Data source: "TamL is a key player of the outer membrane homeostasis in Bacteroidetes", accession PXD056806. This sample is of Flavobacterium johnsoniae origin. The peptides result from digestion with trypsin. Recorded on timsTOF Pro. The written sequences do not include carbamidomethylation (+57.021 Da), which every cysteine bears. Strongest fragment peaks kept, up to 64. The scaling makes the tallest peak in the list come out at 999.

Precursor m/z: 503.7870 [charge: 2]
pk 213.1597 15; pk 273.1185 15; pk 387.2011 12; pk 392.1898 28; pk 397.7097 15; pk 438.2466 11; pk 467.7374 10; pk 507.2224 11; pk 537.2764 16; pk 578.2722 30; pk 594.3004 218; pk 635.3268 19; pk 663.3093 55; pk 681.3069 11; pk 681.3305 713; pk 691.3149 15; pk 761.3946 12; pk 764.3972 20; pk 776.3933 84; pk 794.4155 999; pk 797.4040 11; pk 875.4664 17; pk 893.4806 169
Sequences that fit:
1. IVLSGQYAR (prob. 0.99)
Mods: none; Calculated monoisotopic mass: 1005.5607 Da; Precursor mass error: -1.3 ppm; Matched intensity: 88%; Backbone bonds with an ion: 5 of 8; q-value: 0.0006; Residues whose order the peaks leave open: Q6-R9
Peak identities:
pk 213.1597 15 <b2>; pk 273.1185 15 <internal-SGQ>; pk 387.2011 12 <n/a>; pk 392.1898 28 <y3-NH3>; pk 397.7097 15 <y7(2+)>; pk 438.2466 11 <n/a>; pk 467.7374 10 <n/a>; pk 507.2224 11 <n/a>; pk 537.2764 16 <y4>; pk 578.2722 30 <n/a>; pk 594.3004 218 <y5>; pk 635.3268 19 <n/a>; pk 663.3093 55 <n/a>; pk 681.3069 11 <n/a>; pk 681.3305 713 <y6>; pk 691.3149 15 <n/a>; pk 761.3946 12 <n/a>; pk 764.3972 20 <n/a>; pk 776.3933 84 <n/a>; pk 794.4155 999 <y7>; pk 797.4040 11 <n/a>; pk 875.4664 17 <y8-H2O>; pk 893.4806 169 <y8>